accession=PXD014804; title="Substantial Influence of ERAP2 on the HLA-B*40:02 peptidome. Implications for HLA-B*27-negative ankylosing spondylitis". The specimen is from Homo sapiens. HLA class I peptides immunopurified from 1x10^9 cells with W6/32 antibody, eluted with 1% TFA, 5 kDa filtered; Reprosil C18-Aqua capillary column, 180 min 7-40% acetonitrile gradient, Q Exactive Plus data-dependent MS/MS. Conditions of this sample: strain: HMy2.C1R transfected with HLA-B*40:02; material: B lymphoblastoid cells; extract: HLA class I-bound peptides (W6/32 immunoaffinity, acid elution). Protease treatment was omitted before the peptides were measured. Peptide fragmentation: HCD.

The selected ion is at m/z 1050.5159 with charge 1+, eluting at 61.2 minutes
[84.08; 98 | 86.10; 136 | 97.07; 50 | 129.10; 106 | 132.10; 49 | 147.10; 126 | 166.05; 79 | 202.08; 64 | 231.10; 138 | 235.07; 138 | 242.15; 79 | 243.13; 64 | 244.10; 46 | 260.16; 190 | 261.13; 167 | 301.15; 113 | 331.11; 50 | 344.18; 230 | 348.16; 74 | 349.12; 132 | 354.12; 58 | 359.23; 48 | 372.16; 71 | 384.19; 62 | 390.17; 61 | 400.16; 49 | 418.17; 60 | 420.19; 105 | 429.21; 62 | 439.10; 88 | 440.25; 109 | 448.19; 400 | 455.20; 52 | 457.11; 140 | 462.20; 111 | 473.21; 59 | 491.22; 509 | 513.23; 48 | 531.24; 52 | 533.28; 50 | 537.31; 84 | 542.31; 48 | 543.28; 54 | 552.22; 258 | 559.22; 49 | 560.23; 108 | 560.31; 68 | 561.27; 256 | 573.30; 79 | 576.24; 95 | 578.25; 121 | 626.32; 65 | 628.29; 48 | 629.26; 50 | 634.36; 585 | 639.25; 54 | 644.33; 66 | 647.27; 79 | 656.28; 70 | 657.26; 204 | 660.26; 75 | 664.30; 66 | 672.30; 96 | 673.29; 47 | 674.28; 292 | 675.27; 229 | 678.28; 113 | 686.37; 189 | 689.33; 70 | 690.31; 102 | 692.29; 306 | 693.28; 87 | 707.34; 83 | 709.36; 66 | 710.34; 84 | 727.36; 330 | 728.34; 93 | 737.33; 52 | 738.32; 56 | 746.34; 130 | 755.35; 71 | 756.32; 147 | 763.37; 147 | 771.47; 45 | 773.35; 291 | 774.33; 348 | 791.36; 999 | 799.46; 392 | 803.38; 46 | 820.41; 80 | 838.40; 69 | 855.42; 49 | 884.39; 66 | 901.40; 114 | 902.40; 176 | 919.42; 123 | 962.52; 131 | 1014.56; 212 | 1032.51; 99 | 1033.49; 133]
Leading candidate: TEIM(ox)SNVQL
Reliability: 99%
Modifications: oxidation on M4
Elemental formula: C43H75N11O17S
Precursor error: +2.2 ppm
Explained intensity: 52%
Bonds covered: 7 of 8
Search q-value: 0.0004
Residues the ladder does not order: T1-E2
Assignments:
| m/z | ion |
|---|---|
| 132.10 | y1 |
| 260.16 | y2 |
| 359.23 | y3 |
| 560.31 | y5 |
| 707.34 | y6 |
| 231.10 | b2 |
| 344.18 | b3 |
| 491.22 | b4 |
| 578.25 | b5 |
| 692.29 | b6 |
| 791.36 | b7 |
| 919.42 | b8 |
| 242.15 | y2-H2O |
| 543.28 | y5-NH3 |
| 689.33 | y6-H2O |
| 690.31 | y6-NH3 |
| 473.21 | b4-H2O |
| 560.23 | b5-H2O |
| 628.29 | b6-CH4SO |
| 674.28 | b6-H2O |
| 675.27 | b6-NH3 |
| 727.36 | b7-CH4SO |
| 773.35 | b7-H2O |
| 774.33 | b7-NH3 |
| 855.42 | b8-CH4SO |
| 901.40 | b8-H2O |
| 902.40 | b8-NH3 |
| 664.30 | a6 |
| 763.37 | a7 |
| 1032.51 | prec-H2O |
| 1033.49 | prec-NH3 |
| 301.15 | internal SNV |
| 331.11 | internal M(ox)SN-H2O |
| 348.16 | internal IM(ox)S |
| 349.12 | internal M(ox)SN |
| 372.16 | internal EIM(ox)-H2O |
| 390.17 | internal EIM(ox) |
| 448.19 | internal M(ox)SNV |
| 462.20 | internal IM(ox)SN |
| 86.10 | imm. L/I |